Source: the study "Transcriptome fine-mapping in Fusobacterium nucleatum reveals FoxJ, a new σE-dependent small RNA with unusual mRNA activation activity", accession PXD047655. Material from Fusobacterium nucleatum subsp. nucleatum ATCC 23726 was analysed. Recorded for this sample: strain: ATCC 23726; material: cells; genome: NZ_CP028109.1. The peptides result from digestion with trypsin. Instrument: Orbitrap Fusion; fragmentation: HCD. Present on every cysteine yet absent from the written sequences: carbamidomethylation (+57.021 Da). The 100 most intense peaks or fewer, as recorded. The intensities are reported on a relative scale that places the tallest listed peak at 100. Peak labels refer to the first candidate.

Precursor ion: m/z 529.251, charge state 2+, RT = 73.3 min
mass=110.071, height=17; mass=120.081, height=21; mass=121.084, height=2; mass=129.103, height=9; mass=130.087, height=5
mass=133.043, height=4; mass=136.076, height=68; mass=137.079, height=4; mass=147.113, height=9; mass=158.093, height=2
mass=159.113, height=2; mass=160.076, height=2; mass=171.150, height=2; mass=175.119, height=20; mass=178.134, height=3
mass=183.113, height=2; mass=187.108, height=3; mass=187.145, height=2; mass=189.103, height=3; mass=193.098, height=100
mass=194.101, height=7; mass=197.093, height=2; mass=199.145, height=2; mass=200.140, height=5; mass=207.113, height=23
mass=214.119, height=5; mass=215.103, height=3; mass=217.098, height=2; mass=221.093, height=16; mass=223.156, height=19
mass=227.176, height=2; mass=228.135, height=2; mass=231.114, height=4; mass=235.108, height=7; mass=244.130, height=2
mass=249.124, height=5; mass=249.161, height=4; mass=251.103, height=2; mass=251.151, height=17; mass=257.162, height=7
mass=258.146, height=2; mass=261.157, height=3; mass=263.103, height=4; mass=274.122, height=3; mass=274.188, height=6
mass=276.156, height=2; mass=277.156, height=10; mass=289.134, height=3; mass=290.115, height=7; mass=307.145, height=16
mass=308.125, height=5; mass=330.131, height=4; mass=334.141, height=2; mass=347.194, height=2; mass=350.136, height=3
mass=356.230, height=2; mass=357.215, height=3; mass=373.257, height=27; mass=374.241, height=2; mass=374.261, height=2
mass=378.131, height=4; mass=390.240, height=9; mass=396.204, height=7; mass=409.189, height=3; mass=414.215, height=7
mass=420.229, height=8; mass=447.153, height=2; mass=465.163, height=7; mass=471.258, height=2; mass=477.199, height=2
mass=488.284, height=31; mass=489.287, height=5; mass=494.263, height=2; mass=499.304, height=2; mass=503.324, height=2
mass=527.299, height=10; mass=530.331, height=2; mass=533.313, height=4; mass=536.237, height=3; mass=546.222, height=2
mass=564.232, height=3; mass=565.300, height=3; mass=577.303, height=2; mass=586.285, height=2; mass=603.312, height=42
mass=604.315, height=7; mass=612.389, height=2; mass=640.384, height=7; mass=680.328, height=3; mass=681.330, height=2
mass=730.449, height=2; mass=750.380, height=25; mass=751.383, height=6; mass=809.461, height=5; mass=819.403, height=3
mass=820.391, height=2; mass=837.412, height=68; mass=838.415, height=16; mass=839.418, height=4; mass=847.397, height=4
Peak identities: imm(F) at 120.081, imm(F) M+1 at 121.084, imm(Y) at 136.076, imm(Y) M+1 at 137.079, y_1-NH3 at 158.093, int. VV-CO at 171.150, y_1 at 175.119, int. DV-CO at 187.108, a_2 at 193.098, a_2 M+1 at 194.101, int. VV at 199.145, int. SF-CO at 207.113, int. DV at 215.103, int. SF-H2O at 217.098, b_2 at 221.093, int. SF at 235.108, int. YS at 251.103, y_2-NH3 at 257.162, int. FD at 263.103, y_2 at 274.188, b_3-H2O at 290.115, b_3 at 308.125, int. DDV at 330.131, int. SFD at 350.136, y_3-NH3 at 356.230, y_3 at 373.257, y_3 M+1 at 374.261, int. FDD at 378.131, int. SFDD at 465.163, y_4-NH3 at 471.258, int. FDDV at 477.199, y_4 at 488.284, y_4 M+1 at 489.287, y_5-NH3 at 586.285, y_5 at 603.312, y_5 M+1 at 604.315, y_6 at 750.380, y_6 M+1 at 751.383, y_7-H2O at 819.403, y_7-NH3 at 820.391, y_7 at 837.412, y_7 M+1 at 838.415, y_7 M+2 at 839.418
Assignment: GYSFDDVVR
Confidence: 0.99
Calculated monoisotopic mass: 1056.4876 Da; Backbone bonds with an ion: 7 of 8; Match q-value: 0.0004; Protein: D-alanine--D-alanine ligase (ddl, Q8RDQ4); Position in protein: 271-279; Observed mass: 1056.487 Da; Order taken from the database: G1-Y2